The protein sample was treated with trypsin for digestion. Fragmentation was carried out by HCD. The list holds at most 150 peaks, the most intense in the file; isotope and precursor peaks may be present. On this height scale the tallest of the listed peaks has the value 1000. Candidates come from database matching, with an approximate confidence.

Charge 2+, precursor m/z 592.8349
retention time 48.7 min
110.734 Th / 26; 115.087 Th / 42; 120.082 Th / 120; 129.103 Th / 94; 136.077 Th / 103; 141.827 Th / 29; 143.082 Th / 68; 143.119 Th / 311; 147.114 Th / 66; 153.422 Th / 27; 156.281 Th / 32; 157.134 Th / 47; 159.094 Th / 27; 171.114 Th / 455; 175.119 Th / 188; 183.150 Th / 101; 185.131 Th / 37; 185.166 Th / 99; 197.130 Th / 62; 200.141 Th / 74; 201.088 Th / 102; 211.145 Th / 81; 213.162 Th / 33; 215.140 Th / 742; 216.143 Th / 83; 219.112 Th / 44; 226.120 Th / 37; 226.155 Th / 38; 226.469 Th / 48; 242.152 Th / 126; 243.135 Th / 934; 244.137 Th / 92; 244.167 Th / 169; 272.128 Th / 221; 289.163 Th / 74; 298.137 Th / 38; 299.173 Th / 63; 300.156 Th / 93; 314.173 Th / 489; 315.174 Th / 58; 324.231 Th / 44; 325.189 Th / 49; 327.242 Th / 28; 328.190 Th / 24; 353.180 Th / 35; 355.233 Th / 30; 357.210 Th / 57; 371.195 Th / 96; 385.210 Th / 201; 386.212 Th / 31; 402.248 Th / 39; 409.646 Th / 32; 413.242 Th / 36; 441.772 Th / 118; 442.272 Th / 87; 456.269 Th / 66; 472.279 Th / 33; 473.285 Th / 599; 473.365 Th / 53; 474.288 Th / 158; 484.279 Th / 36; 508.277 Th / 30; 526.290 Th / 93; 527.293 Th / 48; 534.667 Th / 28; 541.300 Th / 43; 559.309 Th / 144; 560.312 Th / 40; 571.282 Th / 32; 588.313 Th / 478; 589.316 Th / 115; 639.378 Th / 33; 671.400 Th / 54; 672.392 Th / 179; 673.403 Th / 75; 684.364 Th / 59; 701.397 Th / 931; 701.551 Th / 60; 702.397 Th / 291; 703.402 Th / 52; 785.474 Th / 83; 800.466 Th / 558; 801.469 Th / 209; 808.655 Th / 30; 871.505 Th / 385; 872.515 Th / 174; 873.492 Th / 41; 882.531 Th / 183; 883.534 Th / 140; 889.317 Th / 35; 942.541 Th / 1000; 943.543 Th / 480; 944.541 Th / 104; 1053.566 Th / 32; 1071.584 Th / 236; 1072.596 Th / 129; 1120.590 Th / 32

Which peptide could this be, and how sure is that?
IEAAVLDALNR
Certainty: very strong

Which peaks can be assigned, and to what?
- int AA-CO, 115.09
- int AA, 143.08
- int AL-CO, 157.13
- y1, 175.12
- int AL, 185.13
- int VL-CO, 185.17
- int EA, 201.09
- int VL, 213.16
- a2, 215.14
- a2 iso1, 216.14
- int AAV, 242.15
- b2, 243.14
- b2 iso1, 244.14
- int EAA, 272.13
- y2, 289.16
- int ALN, 299.17
- b3, 314.17
- b3 iso1, 315.17
- int VLD, 328.19
- int AAVL, 355.23
- int EAAV, 371.20
- b4, 385.21
- b4 iso1, 386.21
- y3, 402.25
- int LDAL, 413.24
- y4, 473.29
- y4 iso1, 474.29
- b5, 484.28
- y5-NH3, 571.28
- y5, 588.31
- y5 iso1, 589.32
- y6-NH3, 684.36
- y6, 701.40
- y6 iso1, 702.40
- y6 iso2, 703.40
- y7, 800.47
- y7 iso1, 801.47
- y8, 871.51
- y8 iso1, 872.52
- y9, 942.54
- y9 iso1, 943.54
- y9 iso2, 944.54
- y10-H2O, 1053.57
- y10, 1071.58
- y10 iso1, 1072.60
Probably mixed in: VAEPLLSDLPK (2+), giving y1 147.11, b2 171.11, y2 244.17, b3 300.16, y4 472.28, y5 559.31, y6 672.39, y8 882.53